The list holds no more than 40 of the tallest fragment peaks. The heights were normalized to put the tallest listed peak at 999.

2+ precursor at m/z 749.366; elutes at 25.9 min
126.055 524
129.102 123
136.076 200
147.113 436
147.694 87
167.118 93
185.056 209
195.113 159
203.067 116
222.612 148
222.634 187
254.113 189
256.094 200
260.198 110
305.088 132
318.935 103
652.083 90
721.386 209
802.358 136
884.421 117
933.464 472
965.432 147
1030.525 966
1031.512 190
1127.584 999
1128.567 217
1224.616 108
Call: DSAPPPPDSPNYIK
Confidence: very high
Formula: C67H100N16O23
Bond coverage: 8 of 13
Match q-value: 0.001
Protein: Uncharacterized protein (SMACR_05815, A0A8S8ZLB7)
Taxon: Sordaria macrospora
Assigned peaks: 129.102 -> y1-H2O | 136.076 -> Imm-Y | 147.113 -> y1 | 167.118 -> internal PP-CO | 185.056 -> b2-H2O | 195.113 -> internal PP | 203.067 -> b2 | 256.094 -> b3-H2O | 260.198 -> y2 | 721.386 -> y6 | 933.464 -> y8 | 1030.525 -> y9 | 1127.584 -> y10 | 1224.616 -> y11

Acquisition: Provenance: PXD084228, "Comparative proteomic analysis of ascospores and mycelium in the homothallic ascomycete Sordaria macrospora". Sample origin: Sordaria macrospora. Conditions of this sample: genotype: wild type; medium: SWG medium. Proteolysis: trypsin. Recorded with HCD fragmentation (instrument: Q Exactive HF).